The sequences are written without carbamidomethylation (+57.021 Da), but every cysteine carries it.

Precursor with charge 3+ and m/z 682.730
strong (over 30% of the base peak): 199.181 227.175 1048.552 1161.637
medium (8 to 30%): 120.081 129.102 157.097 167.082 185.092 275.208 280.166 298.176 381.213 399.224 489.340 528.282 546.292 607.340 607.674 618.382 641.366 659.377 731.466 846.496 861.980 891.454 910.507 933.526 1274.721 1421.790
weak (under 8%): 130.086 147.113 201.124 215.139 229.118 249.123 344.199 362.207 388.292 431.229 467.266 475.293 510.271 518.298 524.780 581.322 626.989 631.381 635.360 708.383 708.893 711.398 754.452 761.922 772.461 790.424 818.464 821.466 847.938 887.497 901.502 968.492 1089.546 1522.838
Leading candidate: IIPSLTFLLDSDLETLKK (very strong)
Formula: C95H160N20O29
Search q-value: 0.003
Protein's organism: Mus musculus
Measured neutral mass: 2045.168 Da
Order not fixed by the main ion series: none
Ion assignments: y1 (147.113), y2 (275.208), y3 (388.292), y4 (489.340), y5 (618.382), y6 (731.466), y7 (846.496), y8 (933.526), y8²⁺ (467.266), y9 (1048.552), y9²⁺ (524.780), y10 (1161.637), y10²⁺ (581.322), y11 (1274.721), y12 (1421.790), y12²⁺ (711.398), y13 (1522.838), y13²⁺ (761.922), y14²⁺ (818.464), y15²⁺ (861.980), y16²⁺ (910.507), y16³⁺ (607.340), b2 (227.175), b7 (772.461), y1-H2O (129.102), y1-NH3 (130.086), y16-H2O²⁺ (901.502), b7-H2O (754.452), a2 (199.181), int(PS-CO) (157.097), int(PS-H2O) (167.082), int(PS) (185.092), int(SL) (201.124), int(LT) (215.139), int(LD) (229.118), int(TF) (249.123), int(IPS-H2O) (280.166), int(IPS) (298.176), int(LTF-H2O) (344.199), int(LTF) (362.207), int(PSLT) (399.224), int(LTFL) (475.293), int(PSLTF) (546.292), int(PSLTFL) (659.377), imm(F) (120.081), y16³⁺ iso1 (607.674)

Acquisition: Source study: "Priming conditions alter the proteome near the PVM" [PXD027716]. The sample was obtained from Mus musculus. Sample details: strain: T. gondii ME49 expressing GFP and luciferase; material: bone marrow-derived dendritic cells; treatment: Toxoplasma gondii infection; time: 2 h post-infection. enzyme=trypsin. Acquisition details: instrument Q Exactive HF, fragmentation HCD.